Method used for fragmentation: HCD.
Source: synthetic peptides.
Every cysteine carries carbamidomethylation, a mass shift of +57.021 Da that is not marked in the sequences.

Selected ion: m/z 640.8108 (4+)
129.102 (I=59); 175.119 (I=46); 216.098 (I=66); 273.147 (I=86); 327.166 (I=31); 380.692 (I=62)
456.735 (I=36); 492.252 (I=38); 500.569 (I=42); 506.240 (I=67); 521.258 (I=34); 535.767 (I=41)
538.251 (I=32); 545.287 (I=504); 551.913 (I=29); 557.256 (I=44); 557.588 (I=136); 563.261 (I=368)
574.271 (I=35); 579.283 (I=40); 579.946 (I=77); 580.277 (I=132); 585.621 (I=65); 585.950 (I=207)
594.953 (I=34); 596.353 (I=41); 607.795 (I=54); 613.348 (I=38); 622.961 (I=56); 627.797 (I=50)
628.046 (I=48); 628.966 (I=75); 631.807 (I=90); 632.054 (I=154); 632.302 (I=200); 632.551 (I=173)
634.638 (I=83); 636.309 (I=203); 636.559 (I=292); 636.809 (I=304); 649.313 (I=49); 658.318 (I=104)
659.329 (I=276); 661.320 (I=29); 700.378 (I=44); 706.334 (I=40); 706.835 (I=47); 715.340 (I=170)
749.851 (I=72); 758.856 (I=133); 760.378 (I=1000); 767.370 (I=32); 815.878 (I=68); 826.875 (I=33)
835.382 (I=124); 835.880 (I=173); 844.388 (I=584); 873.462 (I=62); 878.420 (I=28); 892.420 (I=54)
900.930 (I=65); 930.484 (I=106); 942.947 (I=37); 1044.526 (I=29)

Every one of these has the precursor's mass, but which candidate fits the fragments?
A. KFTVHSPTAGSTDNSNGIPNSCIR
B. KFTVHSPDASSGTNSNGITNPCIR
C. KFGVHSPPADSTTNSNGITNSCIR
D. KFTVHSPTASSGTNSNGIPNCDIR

Select B (KFTVHSPDASSGTNSNGITNPCIR).

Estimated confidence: near certain
Labelled peaks:
y1: 175.119
int(TN): 216.098
y4++: 273.147
y6++: 380.692
b8++: 456.735
b9++: 492.252
b15+++: 506.240
b10++: 535.767
y4: 545.287
b17+++: 563.261
b11++: 579.283
b12++: 607.795
b5: 613.348
b19+++: 634.638
precursor-H2O++++: 636.309
precursor-NH3++++: 636.559
precursor-NH3++++ 13C: 636.809
b13-H2O++: 649.313
b13++: 658.318
y5: 659.329
b6: 700.378
b14-H2O++: 706.334
b14-H2O++ 13C: 706.835
b14++: 715.340
b15-H2O++: 749.851
b15++: 758.856
y6: 760.378
b16++: 815.878
b17-H2O++: 835.382
b17-NH3++: 835.880
b17++: 844.388
y7: 873.462
b18-NH3++: 892.420
b18++: 900.930
y8: 930.484
b19-NH3++: 942.947
y9: 1044.526